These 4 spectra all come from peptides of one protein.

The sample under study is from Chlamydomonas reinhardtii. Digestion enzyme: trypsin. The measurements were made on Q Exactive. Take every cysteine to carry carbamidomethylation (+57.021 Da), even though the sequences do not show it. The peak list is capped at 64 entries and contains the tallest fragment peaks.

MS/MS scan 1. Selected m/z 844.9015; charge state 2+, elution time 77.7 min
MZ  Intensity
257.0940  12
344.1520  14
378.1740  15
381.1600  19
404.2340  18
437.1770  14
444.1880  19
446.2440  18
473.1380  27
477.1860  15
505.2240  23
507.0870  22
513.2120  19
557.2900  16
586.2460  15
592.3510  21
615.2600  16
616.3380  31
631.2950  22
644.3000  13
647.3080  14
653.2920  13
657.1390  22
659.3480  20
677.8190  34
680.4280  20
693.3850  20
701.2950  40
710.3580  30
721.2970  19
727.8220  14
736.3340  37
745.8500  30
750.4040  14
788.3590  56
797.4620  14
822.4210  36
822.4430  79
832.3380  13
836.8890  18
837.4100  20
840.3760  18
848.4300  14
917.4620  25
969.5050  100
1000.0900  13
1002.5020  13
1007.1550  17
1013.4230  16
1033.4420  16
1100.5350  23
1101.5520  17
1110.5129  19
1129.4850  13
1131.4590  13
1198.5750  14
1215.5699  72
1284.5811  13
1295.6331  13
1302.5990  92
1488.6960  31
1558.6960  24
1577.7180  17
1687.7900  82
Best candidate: LSWSDMFETFLANK
Match confidence: firm, 99%
Alternatives: n/a
Peak identities:
m/z 969.5050: y8
m/z 1302.5990: y11
m/z 822.4430: y7
m/z 1215.5699: y10
m/z 788.3590: y13++
m/z 736.3340: y12-NH3++
m/z 1488.6960: y12
m/z 1558.6960: y13-NH3
m/z 1100.5350: y9
m/z 592.3510: y5
m/z 693.3850: y6
m/z 1284.5811: y11-H2O

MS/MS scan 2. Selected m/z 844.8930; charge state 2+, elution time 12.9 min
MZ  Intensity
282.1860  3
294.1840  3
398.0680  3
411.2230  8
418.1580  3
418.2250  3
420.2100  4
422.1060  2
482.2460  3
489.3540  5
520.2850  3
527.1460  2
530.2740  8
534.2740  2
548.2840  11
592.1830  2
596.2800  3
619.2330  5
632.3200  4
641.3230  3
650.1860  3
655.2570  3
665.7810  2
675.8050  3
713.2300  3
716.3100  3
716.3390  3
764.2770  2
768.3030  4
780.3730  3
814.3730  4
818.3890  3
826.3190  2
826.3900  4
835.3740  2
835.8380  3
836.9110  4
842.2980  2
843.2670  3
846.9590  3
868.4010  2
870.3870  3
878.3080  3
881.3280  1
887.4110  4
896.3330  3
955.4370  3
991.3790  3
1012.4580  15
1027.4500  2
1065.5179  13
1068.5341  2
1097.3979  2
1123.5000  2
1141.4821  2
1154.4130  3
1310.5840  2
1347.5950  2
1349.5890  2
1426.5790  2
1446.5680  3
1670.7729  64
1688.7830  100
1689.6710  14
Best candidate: EPIAHEGEYTGSGDVK
Match confidence: firm, 99%
Alternatives: n/a
Peak identities:
m/z 1688.7830: p
m/z 1012.4580: y10
m/z 548.2840: b5
m/z 411.2230: b4
m/z 530.2740: b5-H2O
m/z 826.3900: y8
m/z 780.3730: y15++
m/z 520.2850: a5
m/z 418.2250: y4
m/z 955.4370: y9
m/z 716.3390: b7-H2O
m/z 1349.5890: y13
m/z 1310.5840: b13-H2O
m/z 1141.4821: y11
m/z 1123.5000: y11-H2O

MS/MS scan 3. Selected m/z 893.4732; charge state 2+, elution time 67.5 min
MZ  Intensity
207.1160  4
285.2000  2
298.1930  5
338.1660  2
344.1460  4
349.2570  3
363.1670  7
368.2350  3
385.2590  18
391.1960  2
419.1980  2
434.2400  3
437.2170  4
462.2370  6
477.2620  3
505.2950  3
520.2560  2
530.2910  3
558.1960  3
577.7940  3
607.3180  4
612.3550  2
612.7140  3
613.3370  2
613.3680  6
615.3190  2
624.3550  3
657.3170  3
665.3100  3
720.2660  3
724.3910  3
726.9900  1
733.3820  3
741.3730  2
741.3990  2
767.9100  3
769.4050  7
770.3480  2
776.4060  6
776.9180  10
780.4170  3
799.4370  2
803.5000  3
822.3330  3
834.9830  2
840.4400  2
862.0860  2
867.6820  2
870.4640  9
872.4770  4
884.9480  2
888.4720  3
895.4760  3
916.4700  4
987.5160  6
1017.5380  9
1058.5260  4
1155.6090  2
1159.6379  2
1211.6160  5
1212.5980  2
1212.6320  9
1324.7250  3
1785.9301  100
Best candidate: AYQVLGHFAADLDPLR
Match confidence: firm, 99%
Alternatives: n/a
Peak identities:
m/z 1785.9301: p
m/z 385.2590: y3
m/z 870.4640: y8
m/z 1017.5380: y9
m/z 363.1670: b3
m/z 769.4050: b7
m/z 987.5160: b9
m/z 613.3680: y5
m/z 462.2370: b4
m/z 776.4060: y14++
m/z 1211.6160: y11
m/z 916.4700: b8
m/z 207.1160: a2
m/z 1058.5260: b10
m/z 344.1460: int(DLD)
m/z 434.2400: a4
m/z 577.7940: y10++
m/z 767.9100: y14-NH3++
m/z 1324.7250: y12
m/z 888.4720: a8
m/z 368.2350: y3-NH3
m/z 615.3190: b6-NH3
m/z 884.9480: p-NH3++
m/z 391.1960: int(YQV)
m/z 799.4370: y7

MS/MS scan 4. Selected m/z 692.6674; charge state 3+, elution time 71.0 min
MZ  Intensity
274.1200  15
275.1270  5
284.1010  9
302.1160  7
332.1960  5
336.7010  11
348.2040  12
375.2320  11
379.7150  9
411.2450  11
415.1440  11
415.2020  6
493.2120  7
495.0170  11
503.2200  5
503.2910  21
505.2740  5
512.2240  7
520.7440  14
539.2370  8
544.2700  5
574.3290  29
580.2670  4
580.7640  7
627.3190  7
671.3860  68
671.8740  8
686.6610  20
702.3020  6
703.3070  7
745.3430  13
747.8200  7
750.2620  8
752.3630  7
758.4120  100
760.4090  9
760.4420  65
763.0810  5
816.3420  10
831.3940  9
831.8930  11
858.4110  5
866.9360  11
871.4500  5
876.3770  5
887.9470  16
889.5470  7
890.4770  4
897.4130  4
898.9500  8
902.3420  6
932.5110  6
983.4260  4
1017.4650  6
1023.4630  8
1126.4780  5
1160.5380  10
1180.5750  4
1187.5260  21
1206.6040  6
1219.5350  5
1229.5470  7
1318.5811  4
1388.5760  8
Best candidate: DWLASHWSGFMSPAQLSR
Match confidence: firm, 99%
Alternatives: n/a
Peak identities:
m/z 758.4120: y7
m/z 671.3860: y6
m/z 574.3290: y5
m/z 503.2910: y4
m/z 1187.5260: b10
m/z 686.6610: p-H2O+++
m/z 887.9470: y16++
m/z 274.1200: a2
m/z 375.2320: y3
m/z 831.8930: y15++ isotope
m/z 379.7150: y7++
m/z 831.3940: y15++
m/z 284.1010: b2-H2O
m/z 302.1160: b2
m/z 703.3070: b12++
m/z 752.3630: y13++
m/z 415.2020: b3
m/z 871.4500: y8-H2O
m/z 1318.5811: b11
m/z 983.4260: b8
m/z 1180.5750: y11

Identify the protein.
2-oxoglutarate dehydrogenase, mitochondrial (CHLRE_12g537200v5, A0A2K3D581).

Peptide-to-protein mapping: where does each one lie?
AYQVLGHFAADLDPLR (136-151), LSWSDMFETFLANK (252-265), EPIAHEGEYTGSGDVK (331-346), DWLASHWSGFMSPAQLSR (579-596).

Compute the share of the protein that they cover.
6% of the sequence (64 out of 1042 residues).